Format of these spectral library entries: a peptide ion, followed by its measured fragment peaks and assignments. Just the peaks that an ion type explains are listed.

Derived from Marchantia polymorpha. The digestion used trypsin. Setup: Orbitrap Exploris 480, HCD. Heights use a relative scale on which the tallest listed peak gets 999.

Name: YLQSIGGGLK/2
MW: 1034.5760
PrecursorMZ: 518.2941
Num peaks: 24
129.102 63 y1-H2O
130.086 40 y1-NH3
136.075 999 imm. Y
147.113 85 y1
198.087 28 int QS-H2O
216.097 26 int QS
242.150 43 int LQ
249.159 605 a2
260.196 34 y2
277.154 93 b2
285.156 29 int IGGG
311.171 19 int LQS-H2O
317.218 45 y3
329.181 14 int LQS
371.216 100 y8-H2O++
374.239 66 y4
405.212 21 b3
431.260 293 y5
544.344 130 y6
631.377 381 y7
741.424 119 y8-H2O
742.409 351 y8-NH3
759.435 310 y8
872.518 104 y9
Confidence: very strong